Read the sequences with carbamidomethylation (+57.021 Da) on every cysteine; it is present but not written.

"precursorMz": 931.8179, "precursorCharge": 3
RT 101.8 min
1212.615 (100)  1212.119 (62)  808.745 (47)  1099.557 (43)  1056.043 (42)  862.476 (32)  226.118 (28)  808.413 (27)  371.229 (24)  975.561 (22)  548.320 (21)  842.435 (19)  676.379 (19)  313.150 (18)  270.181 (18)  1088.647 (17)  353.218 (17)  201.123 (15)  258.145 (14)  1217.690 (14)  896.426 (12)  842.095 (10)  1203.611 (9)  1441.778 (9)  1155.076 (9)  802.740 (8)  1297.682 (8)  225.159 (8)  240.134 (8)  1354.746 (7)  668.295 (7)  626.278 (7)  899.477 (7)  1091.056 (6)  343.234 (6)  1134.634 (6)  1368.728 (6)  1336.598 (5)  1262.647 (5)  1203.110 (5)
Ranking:
1) LGVTPQSPTDDLQSHEIISVQPYLR, 99%
Modified residues: none; Molecular formula: C123H197N33O41; Theoretical neutral mass: 2792.4345 Da; Mass error: -0.9 ppm; Share of listed intensity explained: 81%; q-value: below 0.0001; Source protein: C2 domain-containing protein (NEMVEDRAFT_v1g50268, A7SHC0); Location: 348-372
Ion assignments: y4 = 548.320, y5 = 676.379, y7 = 862.476, y8 = 975.561, y9 = 1088.647, y10 = 1217.690, y11 = 1354.746, y12 = 1441.778, y15(2+) = 899.477, y18(2+) = 1056.043, y19(2+) = 1099.557, y21(2+) = 1212.119, y22(2+) = 1262.647, y22(3+) = 842.095, b3 = 270.181, b4 = 371.229, y20-NH3(2+) = 1155.076, y21-H2O(2+) = 1203.110, b4-H2O = 353.218, a4 = 343.234, int. VT = 201.123, int. PQ = 226.118, int. GVT-H2O = 240.134, int. GVT = 258.145, int. PQS = 313.150, int. PQSPTD = 626.278, y22(3+) isotope = 842.435, y21-H2O(2+) isotope = 1203.611, y21(2+) isotope = 1212.615

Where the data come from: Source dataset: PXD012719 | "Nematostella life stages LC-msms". Sample from Nematostella vectensis. Proteolytic enzyme: trypsin. These are HCD spectra acquired on Q Exactive.